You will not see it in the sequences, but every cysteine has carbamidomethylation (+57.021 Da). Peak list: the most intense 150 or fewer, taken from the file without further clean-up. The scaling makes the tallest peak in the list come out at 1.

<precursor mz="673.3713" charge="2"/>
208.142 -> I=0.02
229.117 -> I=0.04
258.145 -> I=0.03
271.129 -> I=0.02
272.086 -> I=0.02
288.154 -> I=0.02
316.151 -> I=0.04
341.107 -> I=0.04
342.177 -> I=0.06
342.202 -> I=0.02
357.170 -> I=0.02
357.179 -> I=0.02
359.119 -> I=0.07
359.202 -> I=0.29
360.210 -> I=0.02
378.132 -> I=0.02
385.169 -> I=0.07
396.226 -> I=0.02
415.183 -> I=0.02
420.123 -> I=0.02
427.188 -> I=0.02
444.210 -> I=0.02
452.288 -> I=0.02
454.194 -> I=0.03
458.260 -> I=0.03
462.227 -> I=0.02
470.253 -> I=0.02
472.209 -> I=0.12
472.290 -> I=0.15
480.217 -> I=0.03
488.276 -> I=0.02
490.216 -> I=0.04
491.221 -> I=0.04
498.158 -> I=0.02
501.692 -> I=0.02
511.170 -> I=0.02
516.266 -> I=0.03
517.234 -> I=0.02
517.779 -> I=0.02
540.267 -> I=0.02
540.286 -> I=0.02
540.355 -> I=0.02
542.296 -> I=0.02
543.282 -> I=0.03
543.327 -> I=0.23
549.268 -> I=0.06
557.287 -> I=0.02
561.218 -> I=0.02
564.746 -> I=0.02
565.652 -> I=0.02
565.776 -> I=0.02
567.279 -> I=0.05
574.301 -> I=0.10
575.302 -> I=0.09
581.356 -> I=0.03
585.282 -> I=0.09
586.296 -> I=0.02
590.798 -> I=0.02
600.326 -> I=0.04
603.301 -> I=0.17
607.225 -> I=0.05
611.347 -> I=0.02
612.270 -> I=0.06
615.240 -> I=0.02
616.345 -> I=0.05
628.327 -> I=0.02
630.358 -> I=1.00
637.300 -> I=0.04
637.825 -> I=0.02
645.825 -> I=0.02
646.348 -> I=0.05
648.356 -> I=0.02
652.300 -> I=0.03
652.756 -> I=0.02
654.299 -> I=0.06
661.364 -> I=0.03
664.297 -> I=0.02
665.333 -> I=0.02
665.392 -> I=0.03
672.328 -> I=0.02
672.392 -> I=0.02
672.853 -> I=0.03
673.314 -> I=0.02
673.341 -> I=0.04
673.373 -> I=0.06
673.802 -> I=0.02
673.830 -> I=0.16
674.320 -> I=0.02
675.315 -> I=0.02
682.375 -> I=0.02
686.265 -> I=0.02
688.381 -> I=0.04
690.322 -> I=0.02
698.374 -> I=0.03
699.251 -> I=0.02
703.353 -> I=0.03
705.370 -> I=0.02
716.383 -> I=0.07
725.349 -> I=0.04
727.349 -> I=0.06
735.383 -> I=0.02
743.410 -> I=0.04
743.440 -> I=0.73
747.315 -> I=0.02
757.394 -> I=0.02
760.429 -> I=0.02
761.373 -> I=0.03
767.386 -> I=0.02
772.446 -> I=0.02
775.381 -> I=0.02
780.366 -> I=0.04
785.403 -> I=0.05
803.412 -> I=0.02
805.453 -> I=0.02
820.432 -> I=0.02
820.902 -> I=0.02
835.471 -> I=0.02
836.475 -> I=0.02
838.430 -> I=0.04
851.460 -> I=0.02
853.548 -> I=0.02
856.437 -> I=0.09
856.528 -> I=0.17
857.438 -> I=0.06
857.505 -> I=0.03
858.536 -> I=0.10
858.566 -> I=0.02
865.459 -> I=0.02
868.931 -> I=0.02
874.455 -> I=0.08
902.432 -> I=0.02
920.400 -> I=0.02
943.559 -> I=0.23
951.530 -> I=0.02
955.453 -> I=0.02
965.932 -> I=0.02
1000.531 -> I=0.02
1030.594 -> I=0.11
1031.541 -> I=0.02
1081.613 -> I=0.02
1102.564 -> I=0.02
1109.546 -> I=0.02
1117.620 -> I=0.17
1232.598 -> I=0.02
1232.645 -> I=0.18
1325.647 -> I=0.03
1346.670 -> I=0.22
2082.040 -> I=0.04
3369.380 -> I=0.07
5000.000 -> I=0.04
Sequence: IDSSSLLSAIPSR (99%)
Calculated monoisotopic mass: 1344.7249 Da; Explained intensity: 56%; Bonds covered: 10 of 12; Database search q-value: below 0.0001; Neutral mass: 1344.728 Da; Stretches of unproven order: P11-R13
Peaks accounted for: y6 (630.358); y7 (743.440); y3 (359.202); y9 (943.559); y5 (543.327); y12 (1232.645); b6 (603.301); y8 (856.528); y11 (1117.620); y4 (472.290); b5-H2O (472.209); y10 (1030.594); b6-H2O (585.282); b9-H2O (856.437); a6 (575.302); b9 (874.455); b7 (716.383); b4-H2O (385.169); b9-H2O isotope (857.438); p²⁺ (673.373); y3-NH3 (342.177); b8-H2O (785.403); b5 (490.216); b2 (229.117); b3 (316.151); b7-H2O (698.374); a3 (288.154); b8 (803.412)

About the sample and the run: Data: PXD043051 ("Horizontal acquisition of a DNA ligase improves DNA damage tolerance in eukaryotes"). Sample organism: Adineta vaga. Experimental condition: material: whole animal soluble protein extract. The sample was digested using trypsin. The measurements were made on timsTOF Pro.